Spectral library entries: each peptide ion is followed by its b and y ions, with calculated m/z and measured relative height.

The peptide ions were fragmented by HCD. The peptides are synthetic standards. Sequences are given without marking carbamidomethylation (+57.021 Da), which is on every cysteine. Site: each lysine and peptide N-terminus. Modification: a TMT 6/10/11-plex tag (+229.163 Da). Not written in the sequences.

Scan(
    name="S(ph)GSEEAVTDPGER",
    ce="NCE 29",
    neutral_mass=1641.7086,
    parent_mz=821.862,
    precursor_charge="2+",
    data=[
    (175.119, 5, "y1"),
    (397.169, 4, "b1"),
    (458.236, 100, "y4"),
    (670.265, 1, "b4"),
    (674.310, 1, "y6"),
    (773.379, 28, "y7"),
    (799.307, 2, "b5"),
    (844.416, 1, "y8"),
    (870.344, 2, "b6"),
    (969.413, 3, "b7"),
    (1185.487, 18, "b9"),
    (1246.555, 2, "y12")
]
)

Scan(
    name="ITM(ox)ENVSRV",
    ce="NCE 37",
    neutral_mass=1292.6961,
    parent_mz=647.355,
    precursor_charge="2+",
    data=[
    (118.086, 3, "y1"),
    (274.187, 13, "y2"),
    (343.254, 100, "b1"),
    (361.219, 10, "y3"),
    (444.302, 32, "b2"),
    (460.288, 10, "y4"),
    (574.331, 55, "y5"),
    (588.816, 20, "b8++"),
    (591.337, 13, "b3"),
    (703.373, 17, "y6"),
    (720.380, 14, "b4"),
    (834.423, 23, "b5"),
    (933.491, 8, "b6"),
    (951.456, 13, "y8"),
    (1020.523, 4, "b7")
]
)

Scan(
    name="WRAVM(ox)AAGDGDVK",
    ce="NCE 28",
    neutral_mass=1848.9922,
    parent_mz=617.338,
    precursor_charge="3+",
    data=[
    (286.679, 3, "b2++"),
    (371.732, 2, "b4++"),
    (376.276, 35, "y1"),
    (445.249, 8, "b5++"),
    (445.743, 5, "y7++"),
    (475.344, 63, "y2"),
    (480.768, 7, "b6++"),
    (516.287, 23, "b7++"),
    (544.797, 8, "b8++"),
    (602.311, 100, "b9++"),
    (630.821, 6, "b10++"),
    (639.832, 3, "y11++"),
    (647.393, 61, "y4"),
    (688.335, 51, "b11++"),
    (737.869, 5, "b12++"),
    (762.419, 7, "y5"),
    (819.441, 18, "y6"),
    (890.478, 6, "y7")
]
)

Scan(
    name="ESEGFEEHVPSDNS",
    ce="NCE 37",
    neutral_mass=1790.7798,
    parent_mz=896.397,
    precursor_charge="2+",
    data=[
    (220.093, 5, "y2"),
    (335.120, 3, "y3"),
    (359.213, 9, "b1"),
    (422.152, 5, "y4"),
    (446.245, 5, "b2"),
    (519.205, 44, "y5"),
    (575.287, 12, "b3"),
    (587.764, 35, "b8++"),
    (618.273, 4, "y6"),
    (632.309, 15, "b4"),
    (637.299, 3, "b9++"),
    (779.377, 21, "b5"),
    (908.420, 40, "b6"),
    (1037.463, 100, "b7"),
    (1174.521, 37, "b8"),
    (1273.590, 5, "b9")
]
)

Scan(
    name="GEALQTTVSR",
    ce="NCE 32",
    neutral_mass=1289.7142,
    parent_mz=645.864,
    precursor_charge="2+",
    data=[
    (175.119, 77, "y1"),
    (262.151, 16, "y2"),
    (287.192, 14, "b1"),
    (416.234, 48, "b2"),
    (487.271, 46, "b3"),
    (563.315, 18, "y5"),
    (600.355, 77, "b4"),
    (691.373, 33, "y6"),
    (728.414, 72, "b5"),
    (804.457, 30, "y7"),
    (829.462, 48, "b6"),
    (875.495, 100, "y8"),
    (930.509, 81, "b7"),
    (1004.537, 23, "y9"),
    (1029.578, 48, "b8"),
    (1116.610, 63, "b9")
]
)

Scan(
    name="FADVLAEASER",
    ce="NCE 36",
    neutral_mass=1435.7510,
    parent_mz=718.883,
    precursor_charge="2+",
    data=[
    (175.119, 100, "y1"),
    (377.239, 40, "b1"),
    (448.276, 20, "b2"),
    (462.231, 53, "y4"),
    (563.303, 93, "b3"),
    (662.371, 47, "b4"),
    (775.455, 40, "b5"),
    (846.492, 27, "b6"),
    (874.463, 53, "y8"),
    (975.535, 27, "b7"),
    (989.490, 13, "y9"),
    (1046.572, 13, "b8"),
    (1060.527, 20, "y10")
]
)

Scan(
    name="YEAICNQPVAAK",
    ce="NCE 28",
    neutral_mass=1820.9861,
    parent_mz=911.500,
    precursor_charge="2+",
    data=[
    (376.276, 63, "y1"),
    (393.234, 24, "b1"),
    (447.313, 39, "y2"),
    (518.350, 39, "y3"),
    (522.276, 45, "b2"),
    (593.313, 41, "b3"),
    (706.397, 49, "b4"),
    (714.471, 100, "y5"),
    (842.530, 14, "y6"),
    (866.428, 18, "b5"),
    (956.573, 13, "y7"),
    (980.471, 16, "b6"),
    (1108.529, 47, "b7"),
    (1116.603, 28, "y8"),
    (1229.687, 6, "y9"),
    (1300.724, 9, "y10"),
    (1304.651, 9, "b9"),
    (1429.767, 7, "y11")
]
)

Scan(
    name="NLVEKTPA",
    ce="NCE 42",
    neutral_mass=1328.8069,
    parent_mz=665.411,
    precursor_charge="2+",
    data=[
    (187.108, 23, "y2"),
    (288.155, 5, "y3"),
    (344.213, 100, "b1"),
    (457.297, 83, "b2"),
    (521.837, 42, "b5++"),
    (556.366, 59, "b3"),
    (572.361, 32, "b6++"),
    (620.887, 1, "b7++"),
    (645.413, 23, "y4"),
    (685.408, 56, "b4"),
    (774.456, 19, "y5"),
    (873.524, 12, "y6"),
    (986.608, 23, "y7"),
    (1042.666, 2, "b5")
]
)